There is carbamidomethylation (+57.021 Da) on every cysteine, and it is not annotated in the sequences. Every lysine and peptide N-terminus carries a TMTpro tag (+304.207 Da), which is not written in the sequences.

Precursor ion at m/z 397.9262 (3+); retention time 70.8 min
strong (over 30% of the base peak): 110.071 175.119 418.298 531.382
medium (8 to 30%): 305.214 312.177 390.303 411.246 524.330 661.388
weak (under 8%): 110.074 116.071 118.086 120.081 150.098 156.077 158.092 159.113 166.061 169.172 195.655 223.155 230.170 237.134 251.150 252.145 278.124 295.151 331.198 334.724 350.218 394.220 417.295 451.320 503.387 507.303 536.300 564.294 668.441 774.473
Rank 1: IIHLVHR
Match confidence: almost certain, 99%
Calculated monoisotopic mass: 1190.7573 Da | Share of listed intensity explained: 89% | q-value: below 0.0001 | From protein: Diphosphomevalonate decarboxylase (MVD, P53602) | Protein's organism: Homo sapiens | Measured neutral mass: 1190.757 Da | Residues the ladder does not order: none
Interpreted peaks: 175.12 = y1; 312.18 = y2; 411.25 = y3; 524.33 = y4; 661.39 = y5; 331.20 = y5++; 774.47 = y6; 418.30 = b1; 531.38 = b2; 668.44 = b3; 334.72 = b3++; 158.09 = y1-NH3; 295.15 = y2-NH3; 394.22 = y3-NH3; 507.30 = y4-NH3; 390.30 = a1; 503.39 = a2; 223.16 = internal-IH-CO; 237.13 = internal-VH; 251.15 = internal-IH; 350.22 = internal-HLV; 110.07 = imm(H); 305.21 = intact tag

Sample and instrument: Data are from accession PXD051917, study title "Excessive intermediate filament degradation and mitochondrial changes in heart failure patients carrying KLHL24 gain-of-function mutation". The sample analysed here came from Homo sapiens. The proteins underwent trypsin digestion. The peptide ions were fragmented by HCD; the mass spectrometer was Orbitrap Exploris 480.